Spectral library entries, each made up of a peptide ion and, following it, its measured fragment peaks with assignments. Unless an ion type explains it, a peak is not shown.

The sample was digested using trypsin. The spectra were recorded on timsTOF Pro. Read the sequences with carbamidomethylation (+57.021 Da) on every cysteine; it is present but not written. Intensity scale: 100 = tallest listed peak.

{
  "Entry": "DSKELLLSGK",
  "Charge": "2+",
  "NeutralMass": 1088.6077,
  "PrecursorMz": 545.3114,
  "msms": [[291.16,75,"y3"],[345.18,15,"int SKE"],[404.25,51,"y4"],[460.20,39,"b4"],[487.79,14,"y9^2"],[517.33,39,"y5"],[555.28,18,"b5-18"],[573.29,65,"b5"],[630.42,100,"y6"],[668.36,14,"b6-18"],[741.45,75,"y7-18"],[759.46,78,"y7"]]
}
Reliability: 99%

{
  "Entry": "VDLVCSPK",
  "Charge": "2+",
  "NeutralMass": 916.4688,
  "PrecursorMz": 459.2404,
  "msms": [[215.10,7,"b2"],[226.15,12,"y2-18"],[229.12,7,"int DL"],[244.16,45,"y2"],[260.10,10,"int VC"],[310.18,11,"b3-18"],[328.18,14,"b3"],[331.20,30,"y3"],[373.19,5,"int LVC"],[491.23,85,"y4"],[590.29,91,"y5"],[703.38,100,"y6"],[818.41,86,"y7"]]
}
Reliability: 99%

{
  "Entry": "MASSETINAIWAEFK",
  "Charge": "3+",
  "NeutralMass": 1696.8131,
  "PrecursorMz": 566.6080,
  "msms": [[294.18,14,"y2"],[299.17,14,"int INA"],[405.21,22,"y3-18"],[423.22,6,"y3"],[488.18,4,"b5-18"],[494.26,27,"y4"],[506.19,7,"b5"],[589.23,23,"b6-18"],[607.24,10,"b6"],[680.34,100,"y5"],[702.31,9,"b7-18"],[793.42,32,"y6"],[864.46,14,"y7"],[961.48,5,"y8-17"],[978.50,16,"y8"]]
}
Reliability: 99%